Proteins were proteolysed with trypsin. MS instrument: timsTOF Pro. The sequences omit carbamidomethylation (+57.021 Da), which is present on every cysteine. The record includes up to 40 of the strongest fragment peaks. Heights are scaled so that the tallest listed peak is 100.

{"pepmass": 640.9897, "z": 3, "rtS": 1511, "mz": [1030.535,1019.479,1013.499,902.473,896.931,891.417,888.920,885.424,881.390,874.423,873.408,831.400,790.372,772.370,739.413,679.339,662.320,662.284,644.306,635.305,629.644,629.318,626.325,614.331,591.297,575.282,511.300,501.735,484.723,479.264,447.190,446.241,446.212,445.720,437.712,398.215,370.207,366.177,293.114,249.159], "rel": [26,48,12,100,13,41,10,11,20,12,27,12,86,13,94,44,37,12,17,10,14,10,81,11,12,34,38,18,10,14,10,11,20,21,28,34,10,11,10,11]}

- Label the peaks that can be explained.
  902.473: y7, 739.413: y6, 790.372: b7, 626.325: y5, 1019.479: b9, 891.417: b8, 511.300: y4, 662.320: b6, 575.282: b5, 398.215: y3, 873.408: b8-H2O, 1030.535: y8, 446.212: b8++, 501.735: b9-NH3++, 644.306: b6-H2O, 479.264: internal IN[Deamidated]IH, 772.370: b7-H2O, 896.931: y15++, 1013.499: y8-NH3, 366.177: internal N[Deamidated]IH, 446.241: b4, 370.207: y6++, 447.190: internal PGYE, 635.305: precursor-NH3+++, 293.114: internal YE

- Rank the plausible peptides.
  KPGYESQTQYIN[Deamidated]IHNK (firm, 99%)

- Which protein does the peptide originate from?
  Peptidase M14 domain-containing protein (EDS130_LOCUS12039, A0A814CJ93, Adineta ricciae), residues 408 to 423 (shared; other genes: 2).

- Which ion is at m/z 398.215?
  The ion at m/z 398.215 is y3, corresponding to the last 3 residues (HNK), charge 1+.

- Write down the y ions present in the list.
  y3, y4, y5, y6, y7, y8 and y15.